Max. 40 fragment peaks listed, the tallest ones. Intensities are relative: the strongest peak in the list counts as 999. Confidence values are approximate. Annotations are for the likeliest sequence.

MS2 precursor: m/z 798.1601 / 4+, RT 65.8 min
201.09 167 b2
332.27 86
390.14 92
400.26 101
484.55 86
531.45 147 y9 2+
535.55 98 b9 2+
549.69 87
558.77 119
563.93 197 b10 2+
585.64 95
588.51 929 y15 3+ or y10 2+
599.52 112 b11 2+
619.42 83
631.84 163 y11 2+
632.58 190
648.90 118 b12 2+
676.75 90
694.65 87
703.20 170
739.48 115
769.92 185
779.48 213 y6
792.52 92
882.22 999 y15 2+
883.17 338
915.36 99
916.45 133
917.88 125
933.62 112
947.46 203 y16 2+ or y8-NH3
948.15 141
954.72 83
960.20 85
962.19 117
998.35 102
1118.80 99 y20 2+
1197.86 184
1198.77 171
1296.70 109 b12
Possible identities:
- AEELLREIDGAVMPQQFSNPANPEIHRK (0.90)
Formula: C138H221N41O44S | Calculated monoisotopic mass: 3188.6037 Da | Precursor mass error: +2.4 ppm | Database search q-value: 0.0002

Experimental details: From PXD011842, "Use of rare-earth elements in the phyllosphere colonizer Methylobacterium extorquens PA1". Species: Methylorubrum extorquens PA1. Sample details: strain: PA1; material: bacterial cells. Enzyme used for proteolysis: trypsin. Setup: Orbitrap Fusion, HCD. Low-resolution MS/MS; allow 0.5 m/z on fragment masses.